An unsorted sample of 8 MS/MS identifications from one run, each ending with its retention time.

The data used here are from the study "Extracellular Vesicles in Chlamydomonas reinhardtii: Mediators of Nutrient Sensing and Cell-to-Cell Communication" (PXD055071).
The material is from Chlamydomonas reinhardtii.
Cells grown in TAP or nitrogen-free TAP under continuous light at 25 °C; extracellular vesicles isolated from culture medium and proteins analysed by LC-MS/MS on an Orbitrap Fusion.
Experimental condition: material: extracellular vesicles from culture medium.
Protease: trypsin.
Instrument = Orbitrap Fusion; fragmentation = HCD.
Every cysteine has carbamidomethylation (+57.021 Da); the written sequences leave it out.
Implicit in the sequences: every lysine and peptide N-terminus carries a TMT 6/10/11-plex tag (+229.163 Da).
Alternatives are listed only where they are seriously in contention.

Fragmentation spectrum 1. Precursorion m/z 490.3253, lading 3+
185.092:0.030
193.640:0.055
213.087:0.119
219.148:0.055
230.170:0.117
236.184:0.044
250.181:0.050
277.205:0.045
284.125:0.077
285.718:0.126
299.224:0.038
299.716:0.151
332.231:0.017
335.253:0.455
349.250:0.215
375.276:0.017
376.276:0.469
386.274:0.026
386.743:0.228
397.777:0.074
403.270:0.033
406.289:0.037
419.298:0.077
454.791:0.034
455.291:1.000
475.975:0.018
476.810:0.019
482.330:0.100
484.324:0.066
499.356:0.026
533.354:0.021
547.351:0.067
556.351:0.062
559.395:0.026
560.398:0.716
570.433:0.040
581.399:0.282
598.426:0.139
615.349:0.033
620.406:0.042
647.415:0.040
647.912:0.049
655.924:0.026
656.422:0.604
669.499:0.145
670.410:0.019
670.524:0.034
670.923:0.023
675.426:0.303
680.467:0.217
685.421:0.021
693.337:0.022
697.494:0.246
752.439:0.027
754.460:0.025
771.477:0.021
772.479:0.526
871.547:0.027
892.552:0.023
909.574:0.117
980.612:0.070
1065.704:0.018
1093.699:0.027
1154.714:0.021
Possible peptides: {"RLVVPDALK": 0.99}
Marked peaks: 185.092 int(PD-CO), 193.640 b1++, 213.087 int(PD), 230.170 intact tag, 250.181 b2++, 284.125 int(PDA), 299.716 b3++, 349.250 b4++, 376.276 y1, 386.274 b1, 386.743 y5++, 397.777 b5++, 455.291 b6++, 476.810 y7-H2O++, 482.330 b2-NH3, 484.324 precursor-H2O+++, 499.356 b2, 533.354 y8-H2O++, 547.351 b8++, 560.398 y3, 570.433 a3, 581.399 b3-NH3, 598.426 b3, 669.499 a4, 675.426 y4, 680.467 b4-NH3, 697.494 b4, 772.479 y5, 871.547 y6, 892.552 b6-NH3, 909.574 b6, 980.612 b7, 1065.704 a8, 1093.699 b8
Retention time: 23.4 min

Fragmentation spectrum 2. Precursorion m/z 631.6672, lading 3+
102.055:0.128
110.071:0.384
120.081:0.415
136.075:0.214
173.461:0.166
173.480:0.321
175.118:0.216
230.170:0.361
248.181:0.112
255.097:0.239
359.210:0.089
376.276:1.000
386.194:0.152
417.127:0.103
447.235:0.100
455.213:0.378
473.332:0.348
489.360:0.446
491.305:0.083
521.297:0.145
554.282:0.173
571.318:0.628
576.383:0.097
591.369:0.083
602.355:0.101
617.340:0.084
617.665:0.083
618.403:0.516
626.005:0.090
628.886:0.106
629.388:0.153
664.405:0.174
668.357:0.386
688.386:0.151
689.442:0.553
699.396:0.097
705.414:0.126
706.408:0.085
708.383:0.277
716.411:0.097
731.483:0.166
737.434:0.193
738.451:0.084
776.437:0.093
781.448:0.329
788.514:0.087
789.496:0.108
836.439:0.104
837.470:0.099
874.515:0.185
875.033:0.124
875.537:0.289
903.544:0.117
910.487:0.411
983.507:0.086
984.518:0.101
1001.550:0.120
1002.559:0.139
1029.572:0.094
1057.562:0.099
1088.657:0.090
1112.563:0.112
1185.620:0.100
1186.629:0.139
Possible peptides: {"GYAFIEFQHPEVAR": 0.99}
Marked peaks: 102.055 E immonium, 110.071 H immonium, 120.081 F immonium, 136.075 Y immonium, 175.118 y1, 230.170 intact tag, 521.297 b3, 571.318 y5, 668.357 b4, 708.383 y6, 781.448 b5, 836.439 y7, 910.487 b6, 983.507 y8, 984.518 y8 13C, 1057.562 b7, 1112.563 y9, 1185.620 b8, 1186.629 b8 13C
Retention time: 25.8 min

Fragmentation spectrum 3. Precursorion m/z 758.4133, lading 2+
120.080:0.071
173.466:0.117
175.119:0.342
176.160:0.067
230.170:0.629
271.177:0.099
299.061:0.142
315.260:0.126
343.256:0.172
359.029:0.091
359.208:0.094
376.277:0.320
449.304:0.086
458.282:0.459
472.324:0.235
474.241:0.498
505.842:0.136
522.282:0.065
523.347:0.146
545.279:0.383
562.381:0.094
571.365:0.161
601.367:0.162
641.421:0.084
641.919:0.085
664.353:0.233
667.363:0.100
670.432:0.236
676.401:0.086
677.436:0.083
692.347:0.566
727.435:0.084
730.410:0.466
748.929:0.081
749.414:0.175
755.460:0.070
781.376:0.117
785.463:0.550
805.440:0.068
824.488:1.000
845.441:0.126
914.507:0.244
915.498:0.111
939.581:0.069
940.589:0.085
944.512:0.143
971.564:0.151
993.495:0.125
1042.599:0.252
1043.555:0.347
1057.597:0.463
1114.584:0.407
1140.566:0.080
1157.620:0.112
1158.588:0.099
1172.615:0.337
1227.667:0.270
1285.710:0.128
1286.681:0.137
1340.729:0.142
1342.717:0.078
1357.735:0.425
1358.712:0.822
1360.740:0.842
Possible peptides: {"EDAFPGFFK": 0.99}
Marked peaks: 120.080 F immonium, 230.170 intact tag, 376.277 y1, 474.241 b2, 523.347 y2, 545.279 b3, 664.353 a4, 692.347 b4, 727.435 y4, 749.414 precursor-H2O++, 824.488 y5, 971.564 y6, 993.495 b7, 1042.599 y7, 1140.566 b8, 1157.620 y8
Retention time: 31.3 min

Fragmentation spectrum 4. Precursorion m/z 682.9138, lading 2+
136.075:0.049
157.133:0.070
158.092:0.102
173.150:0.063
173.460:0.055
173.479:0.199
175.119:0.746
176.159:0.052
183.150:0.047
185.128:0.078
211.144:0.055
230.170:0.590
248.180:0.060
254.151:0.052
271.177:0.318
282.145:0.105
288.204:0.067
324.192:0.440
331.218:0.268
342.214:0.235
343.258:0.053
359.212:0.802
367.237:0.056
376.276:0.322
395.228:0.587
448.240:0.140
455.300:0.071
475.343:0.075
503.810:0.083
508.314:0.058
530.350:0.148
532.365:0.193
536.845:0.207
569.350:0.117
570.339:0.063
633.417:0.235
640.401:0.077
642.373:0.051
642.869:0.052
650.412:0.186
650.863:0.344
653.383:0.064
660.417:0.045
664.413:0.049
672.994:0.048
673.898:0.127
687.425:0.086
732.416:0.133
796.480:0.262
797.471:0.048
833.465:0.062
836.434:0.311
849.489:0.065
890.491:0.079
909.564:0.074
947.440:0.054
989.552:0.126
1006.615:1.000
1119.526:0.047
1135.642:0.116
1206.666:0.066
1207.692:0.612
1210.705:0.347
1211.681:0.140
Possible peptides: {"EPLYTGVK": 0.99}
Marked peaks: 136.075 Y immonium, 230.170 intact tag, 331.218 a1, 359.212 b1, 376.276 y1, 475.343 y2, 503.810 y7++, 532.365 y3, 569.350 b3, 633.417 y4, 673.898 precursor-H2O++, 732.416 b4, 796.480 y5, 833.465 b5, 890.491 b6, 909.564 y6, 989.552 b7, 1006.615 y7
Retention time: 19.3 min

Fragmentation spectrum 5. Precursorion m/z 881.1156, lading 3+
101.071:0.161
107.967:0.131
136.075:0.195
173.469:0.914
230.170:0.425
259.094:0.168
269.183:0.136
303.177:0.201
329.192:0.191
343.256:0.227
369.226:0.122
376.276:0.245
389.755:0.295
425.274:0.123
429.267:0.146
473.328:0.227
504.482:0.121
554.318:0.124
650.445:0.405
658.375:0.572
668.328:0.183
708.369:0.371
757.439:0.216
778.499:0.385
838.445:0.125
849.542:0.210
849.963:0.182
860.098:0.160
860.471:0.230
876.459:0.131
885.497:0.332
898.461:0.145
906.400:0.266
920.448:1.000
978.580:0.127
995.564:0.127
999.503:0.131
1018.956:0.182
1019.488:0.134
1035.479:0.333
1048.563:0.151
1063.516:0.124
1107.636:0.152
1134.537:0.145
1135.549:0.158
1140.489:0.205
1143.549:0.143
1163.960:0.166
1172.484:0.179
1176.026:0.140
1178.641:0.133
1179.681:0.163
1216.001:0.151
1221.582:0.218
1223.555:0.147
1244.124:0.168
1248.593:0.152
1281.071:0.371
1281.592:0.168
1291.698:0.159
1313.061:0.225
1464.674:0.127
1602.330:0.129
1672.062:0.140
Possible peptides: {"LPPLQAEEAGGQSVDPDLYEQR": 0.99}
Marked peaks: 101.071 Q immonium, 136.075 Y immonium, 230.170 intact tag, 303.177 y2, 343.256 b1, 650.445 b4, 668.328 int(PLQAEE), 708.369 y5, 778.499 b5, 849.542 b6, 920.448 y7, 978.580 b7, 1035.479 y8, 1107.636 b8, 1134.537 y9, 1135.549 y9 13C, 1178.641 b9, 1221.582 y10
Retention time: 27.0 min

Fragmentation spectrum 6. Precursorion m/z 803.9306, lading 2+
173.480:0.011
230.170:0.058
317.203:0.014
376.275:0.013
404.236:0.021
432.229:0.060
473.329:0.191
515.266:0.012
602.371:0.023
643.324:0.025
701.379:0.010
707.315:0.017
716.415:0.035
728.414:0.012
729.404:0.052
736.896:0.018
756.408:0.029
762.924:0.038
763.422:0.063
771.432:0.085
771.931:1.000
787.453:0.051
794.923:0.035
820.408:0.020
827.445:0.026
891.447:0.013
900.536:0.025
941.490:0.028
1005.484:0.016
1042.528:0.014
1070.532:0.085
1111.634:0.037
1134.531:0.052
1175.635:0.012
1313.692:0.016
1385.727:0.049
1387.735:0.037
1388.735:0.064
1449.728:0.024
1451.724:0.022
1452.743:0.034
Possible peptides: {"SDM(ox)QLANEPK": 0.99}
Marked peaks: 230.170 intact tag, 317.203 b1, 376.275 y1, 404.236 a2, 432.229 b2, 473.329 y2, 515.266 b3-CH4SO, 602.371 y3, 643.324 b4-CH4SO, 716.415 y4, 756.408 b5-CH4SO, 771.931 precursor-CH4SO++, 787.453 y5, 794.923 precursor-H2O++, 820.408 b5, 827.445 b6-CH4SO, 891.447 b6, 900.536 y6, 941.490 b7-CH4SO, 1005.484 b7, 1070.532 b8-CH4SO, 1111.634 y8-CH4SO, 1134.531 b8, 1175.635 y8
Retention time: 11.5 min

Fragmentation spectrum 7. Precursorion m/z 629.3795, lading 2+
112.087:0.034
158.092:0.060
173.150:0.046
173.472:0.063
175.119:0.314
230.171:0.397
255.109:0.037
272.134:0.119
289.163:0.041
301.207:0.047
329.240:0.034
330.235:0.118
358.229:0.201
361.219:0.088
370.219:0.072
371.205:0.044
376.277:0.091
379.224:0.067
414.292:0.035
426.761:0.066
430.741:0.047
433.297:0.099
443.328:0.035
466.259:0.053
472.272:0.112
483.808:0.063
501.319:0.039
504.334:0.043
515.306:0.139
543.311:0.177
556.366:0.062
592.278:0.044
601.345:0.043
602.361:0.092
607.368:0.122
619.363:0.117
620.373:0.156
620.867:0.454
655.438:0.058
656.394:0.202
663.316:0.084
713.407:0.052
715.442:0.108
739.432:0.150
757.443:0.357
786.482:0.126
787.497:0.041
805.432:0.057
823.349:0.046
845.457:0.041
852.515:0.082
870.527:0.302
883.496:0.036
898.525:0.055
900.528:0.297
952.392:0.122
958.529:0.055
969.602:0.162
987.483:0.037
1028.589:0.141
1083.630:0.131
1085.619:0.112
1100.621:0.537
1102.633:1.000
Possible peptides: {"QNALTLVNR": 0.99}
Marked peaks: 112.087 R-NH3 immonium, 158.092 y1-NH3, 175.119 y1, 230.171 intact tag, 272.134 y2-NH3, 289.163 y2, 330.235 a1, 358.229 b1, 370.219 y3-H2O, 371.205 y3-NH3, 472.272 b2, 501.319 y4, 543.311 b3, 602.361 y5, 620.373 precursor-H2O++, 620.867 precursor-NH3++, 656.394 b4, 715.442 y6, 739.432 b5-H2O, 757.443 b5, 786.482 y7, 852.515 b6-H2O, 870.527 b6, 883.496 y8-NH3, 900.528 y8, 969.602 b7, 1083.630 b8
Retention time: 17.2 min

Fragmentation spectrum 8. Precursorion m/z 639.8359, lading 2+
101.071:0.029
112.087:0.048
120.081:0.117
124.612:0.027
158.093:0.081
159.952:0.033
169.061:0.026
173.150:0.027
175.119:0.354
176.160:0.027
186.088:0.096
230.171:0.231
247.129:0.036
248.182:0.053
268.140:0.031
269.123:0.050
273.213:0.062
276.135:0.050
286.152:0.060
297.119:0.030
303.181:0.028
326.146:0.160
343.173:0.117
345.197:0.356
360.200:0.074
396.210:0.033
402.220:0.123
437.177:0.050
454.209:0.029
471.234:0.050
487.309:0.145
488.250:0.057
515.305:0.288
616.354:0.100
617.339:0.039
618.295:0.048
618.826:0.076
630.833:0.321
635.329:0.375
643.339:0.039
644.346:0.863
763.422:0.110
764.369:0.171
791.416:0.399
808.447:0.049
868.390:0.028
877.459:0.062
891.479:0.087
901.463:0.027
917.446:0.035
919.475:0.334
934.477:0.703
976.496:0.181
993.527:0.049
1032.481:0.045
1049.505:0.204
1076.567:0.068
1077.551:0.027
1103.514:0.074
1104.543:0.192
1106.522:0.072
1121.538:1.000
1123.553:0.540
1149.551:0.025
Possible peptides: {"DGIEFQGQR": 0.99}
Marked peaks: 101.071 Q immonium, 112.087 R-NH3 immonium, 120.081 F immonium, 158.093 y1-NH3, 175.119 y1, 186.088 int(QG), 230.171 intact tag, 276.135 int(FQ), 286.152 y2-NH3, 303.181 y2, 343.173 y3-NH3, 345.197 b1, 360.200 y3, 402.220 b2, 471.234 y4-NH3, 487.309 a3, 515.305 b3, 616.354 a4, 618.295 y5-NH3, 630.833 precursor-H2O++, 635.329 y5, 644.346 b4, 763.422 a5, 764.369 y6, 791.416 b5, 877.459 y7, 891.479 a6, 901.463 b6-H2O, 917.446 y8-NH3, 919.475 b6, 934.477 y8, 976.496 b7
Retention time: 13.2 min